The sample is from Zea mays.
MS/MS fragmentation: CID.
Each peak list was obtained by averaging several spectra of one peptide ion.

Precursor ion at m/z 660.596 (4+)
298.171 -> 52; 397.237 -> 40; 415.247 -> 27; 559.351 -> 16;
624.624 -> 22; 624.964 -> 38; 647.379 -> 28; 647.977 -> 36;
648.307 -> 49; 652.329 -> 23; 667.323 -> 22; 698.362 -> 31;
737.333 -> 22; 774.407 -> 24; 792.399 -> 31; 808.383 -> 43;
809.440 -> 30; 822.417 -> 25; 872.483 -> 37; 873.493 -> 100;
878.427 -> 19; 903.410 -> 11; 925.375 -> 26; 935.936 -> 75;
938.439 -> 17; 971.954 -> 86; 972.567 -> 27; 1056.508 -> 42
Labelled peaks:
y18 2+: 935.936
b3-H2O: 298.171
y19 3+ isotope: 648.307
y21 2+: 1056.508
b4-H2O: 397.237
y19 3+: 647.977
y15 2+: 792.399
y13 2+: 698.362
y7: 809.440
b4: 415.247
b25 3+: 822.417
y17 2+: 878.427
y5: 559.351
Candidate sequences:
1) TITVLAVAN[+0.9840]GDMGHLAAGHYSLGTIR (prob. 0.90)
Mods: deamidation on N9
Formula: C115H187N33O36S
Calculated monoisotopic mass: 2638.3537 Da
Matched intensity: 47%
Backbone bonds with an ion: 10 of 25